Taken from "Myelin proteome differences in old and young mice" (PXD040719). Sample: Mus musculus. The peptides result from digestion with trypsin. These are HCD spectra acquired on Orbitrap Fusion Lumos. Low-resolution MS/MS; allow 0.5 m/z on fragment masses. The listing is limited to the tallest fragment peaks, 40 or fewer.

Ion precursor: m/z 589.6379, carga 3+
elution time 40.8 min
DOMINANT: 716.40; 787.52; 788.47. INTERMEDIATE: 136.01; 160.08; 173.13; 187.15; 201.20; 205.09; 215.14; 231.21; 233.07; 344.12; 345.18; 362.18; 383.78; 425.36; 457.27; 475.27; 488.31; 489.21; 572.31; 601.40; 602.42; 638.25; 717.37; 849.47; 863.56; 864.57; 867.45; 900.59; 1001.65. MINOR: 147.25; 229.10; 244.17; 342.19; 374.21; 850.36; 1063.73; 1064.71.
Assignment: MTELYQTLADLNNIK
ID confidence: 0.99
Runners-up: none
Mods: none | Monoisotopic mass: 1765.8920 Da | Error: -0.1 ppm | Matched intensity: 69% | Residues the ladder does not order: M1-T2, N13-I14
Peak labels: 136.01 -> Imm-Y, 147.25 -> y1, 205.09 -> a2, 215.14 -> b2-H2O, 233.07 -> b2, 344.12 -> b3-H2O, 362.18 -> b3, 374.21 -> y3, 425.36 -> b7-H2O 2+, 457.27 -> b4-H2O, 475.27 -> b4, 488.31 -> y4, 601.40 -> y5, 602.42 -> y5 isotope, 638.25 -> b5, 716.40 -> y6, 717.37 -> y6 isotope, 787.52 -> y7, 788.47 -> y7 isotope, 867.45 -> b7, 900.59 -> y8, 1001.65 -> y9